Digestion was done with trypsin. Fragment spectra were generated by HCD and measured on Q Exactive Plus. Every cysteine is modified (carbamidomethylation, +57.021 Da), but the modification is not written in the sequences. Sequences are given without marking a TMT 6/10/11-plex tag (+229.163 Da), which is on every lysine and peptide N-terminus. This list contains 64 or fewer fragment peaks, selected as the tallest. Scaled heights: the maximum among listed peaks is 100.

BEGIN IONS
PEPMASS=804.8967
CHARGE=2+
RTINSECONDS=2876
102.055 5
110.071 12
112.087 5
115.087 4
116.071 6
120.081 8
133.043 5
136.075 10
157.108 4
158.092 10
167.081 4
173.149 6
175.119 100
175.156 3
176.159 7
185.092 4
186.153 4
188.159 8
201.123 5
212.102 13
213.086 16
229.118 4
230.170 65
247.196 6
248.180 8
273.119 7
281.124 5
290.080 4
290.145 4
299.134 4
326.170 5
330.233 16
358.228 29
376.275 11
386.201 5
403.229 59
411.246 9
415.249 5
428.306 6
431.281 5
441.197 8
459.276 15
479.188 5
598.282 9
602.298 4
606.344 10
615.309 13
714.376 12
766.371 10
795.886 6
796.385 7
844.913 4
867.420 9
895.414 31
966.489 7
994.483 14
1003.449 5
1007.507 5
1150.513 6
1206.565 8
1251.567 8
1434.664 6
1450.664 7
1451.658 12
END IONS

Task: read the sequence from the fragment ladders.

The precursor at m/z 804.8967 with charge 2+ has a neutral mass of 1607.779 Da.

y series, read from the C-terminus, starting from water plus a proton (19.018):
y1 175.119: +156.101 = R
y2 290.145: +115.026 = D
y3 403.229: +113.084 = L/I
y5 615.309: +212.080 = perhaps D + P (order unknown)
y6 714.376: +99.067 = V
y8 1003.449: +289.073 = perhaps C(+57.02) + E (order unknown)
y9 1150.513: +147.064 = F
y10 1251.567: +101.054 = T
MH+ - last y ion: 357.22 = Q with the terminal +229.16

The b ions, taken from the N-terminus, build up from a proton (1.007):
b1 358.228: +357.221 = Q with the terminal +229.16
b2 459.276: +101.048 = T
b3 606.344: +147.068 = F
b4 766.371: +160.027 = C(+57.02)
b5 895.414: +129.043 = E
b6 994.483: +99.069 = V
b8 1206.565: +212.082 = perhaps D + P (order unknown)
b10 1434.664: +228.099 = perhaps D + L/I, or E + V, or M + P, or N + N (order unknown)
Taking water and the last b ion from MH+ leaves 156.11 = R

The steps fix QTFCEV<gap 212.082>LDR, where a mass stands for residues that they leave open. Each L may be isoleucine.

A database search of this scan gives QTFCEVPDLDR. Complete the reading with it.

212.082 = PD (calculated 212.080)
The whole peptide comes to 1607.782 Da, against 1607.779 measured.

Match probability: 99%
Peak annotations: imm. E at 102.055, imm. R-17 at 112.087, imm. F at 120.081, imm. C(cam) at 133.043, y1-18 at 157.108, y1-17 at 158.092, y1 at 175.119, int PD-28 at 185.092, int EV-28 at 201.123, int PD at 213.086, int EV at 229.118, intact tag at 230.170, y2-17 at 273.119, int CE at 290.080, y2 at 290.145, int EVP at 326.170, a1 at 330.233, b1 at 358.228, y3-17 at 386.201, y3 at 403.229, a2 at 431.281, int EVPD at 441.197, b2 at 459.276, y5-17 at 598.282, b3 at 606.344, y5 at 615.309, y6 at 714.376, b4 at 766.371, precursor-18^2 at 795.886, precursor-17^2 at 796.385, a5 at 867.420, b5 at 895.414, a6 at 966.489, b6 at 994.483, y8 at 1003.449, y9 at 1150.513, b8 at 1206.565, y10 at 1251.567, b10 at 1434.664